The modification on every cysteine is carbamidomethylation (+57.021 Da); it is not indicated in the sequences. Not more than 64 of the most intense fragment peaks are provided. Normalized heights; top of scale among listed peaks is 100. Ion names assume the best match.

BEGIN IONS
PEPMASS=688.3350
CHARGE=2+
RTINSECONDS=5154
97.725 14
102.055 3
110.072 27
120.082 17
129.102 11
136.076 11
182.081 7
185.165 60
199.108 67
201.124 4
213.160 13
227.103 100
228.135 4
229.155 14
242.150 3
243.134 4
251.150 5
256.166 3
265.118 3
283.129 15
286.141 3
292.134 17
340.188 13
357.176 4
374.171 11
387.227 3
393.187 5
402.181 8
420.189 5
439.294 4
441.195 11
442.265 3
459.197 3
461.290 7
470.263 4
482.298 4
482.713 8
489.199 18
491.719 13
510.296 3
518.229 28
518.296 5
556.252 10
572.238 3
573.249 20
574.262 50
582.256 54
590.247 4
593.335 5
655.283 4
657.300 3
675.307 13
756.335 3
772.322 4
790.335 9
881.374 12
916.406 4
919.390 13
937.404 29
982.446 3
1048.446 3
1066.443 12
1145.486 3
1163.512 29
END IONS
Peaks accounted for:
182.08 → y1 +Y
283.13 → y2 +T
420.19 → y3 +H
574.26 → y5 +PG
675.31 → y6 +T
790.34 → y7 +D
937.40 → y8 +F
1066.44 → y9 +E
1163.51 → y10 +P
582.26 → y10^2
213.16 → b2 +VI
265.12 → y2-H2O
402.18 → y3-H2O
459.20 → y4-H2O
556.25 → y5-H2O
657.30 → y6-H2O
772.32 → y7-H2O
919.39 → y8-H2O
1048.45 → y9-H2O
1145.49 → y10-H2O
573.25 → y10-H2O^2
185.17 → a2
199.11 → TP internal
227.10 → PE internal
340.19 → IPE internal
374.17 → PEF internal
393.19 → TPGH internal
489.20 → PEFD internal
590.25 → PEFDT internal
102.06 → immonium E
110.07 → immonium H
120.08 → immonium F
136.08 → immonium Y
Suggested sequence: VIPEFDTPGHTY, probability 99%
Formula: C64H90N14O20; Mass error: +7.2 ppm; Cleavages seen: 9 of 11; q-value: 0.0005; Species: Nematostella vectensis; Observed mass: 1374.655 Da; Specificity: one end was not made by the enzyme; Residues whose order the peaks leave open: V1-I2, P8-G9

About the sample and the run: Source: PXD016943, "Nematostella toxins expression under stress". Material from Nematostella vectensis was analysed. Sample conditions: material: whole polyps (3 females pooled); strain: North Carolina population; treatment: control (20 °C, normal conditions). The protein sample was treated with trypsin for digestion. Recorded with HCD fragmentation (instrument: Q Exactive).